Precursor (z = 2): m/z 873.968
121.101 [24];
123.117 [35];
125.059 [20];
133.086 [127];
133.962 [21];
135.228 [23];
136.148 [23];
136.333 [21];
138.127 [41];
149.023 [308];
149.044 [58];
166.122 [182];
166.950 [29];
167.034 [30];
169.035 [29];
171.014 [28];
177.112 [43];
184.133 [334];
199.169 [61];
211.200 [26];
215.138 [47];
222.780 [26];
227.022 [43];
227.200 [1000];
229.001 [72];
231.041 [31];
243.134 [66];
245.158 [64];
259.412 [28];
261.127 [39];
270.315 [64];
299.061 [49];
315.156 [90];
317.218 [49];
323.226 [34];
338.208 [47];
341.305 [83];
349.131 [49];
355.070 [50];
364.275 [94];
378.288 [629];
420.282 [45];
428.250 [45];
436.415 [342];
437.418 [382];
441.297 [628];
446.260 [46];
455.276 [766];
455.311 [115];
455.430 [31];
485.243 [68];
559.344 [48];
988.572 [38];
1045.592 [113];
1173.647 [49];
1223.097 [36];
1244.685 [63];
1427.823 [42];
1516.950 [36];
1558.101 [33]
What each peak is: 317.218 y(3) +GLK, 446.260 y(4) +E, 559.344 y(5) +L, 988.572 y(10), 1045.592 y(11) +G, 1173.647 y(12) +Q, 1244.685 y(13) +A, 243.134 b(2) +EL, 428.250 y(4)-H2O, 338.208 b(3)-H2O, 485.243 b(4)-H2O, 215.138 a(2)
Candidate peptides: {"ELLM[+15.9949]AQGLSASALEGLK": "high"}
PTMs: oxidation on M4 | Explained intensity: 10% | Bond coverage: 8 of 16 | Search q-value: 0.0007 | Organism: Homo sapiens | Precursor neutral mass: 1745.921 Da | Order not shown by the fragments: E1-L2, L3-M4, L8-A12, G15-K17

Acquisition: Digestion was done with trypsin. The data come from Orbitrap Fusion.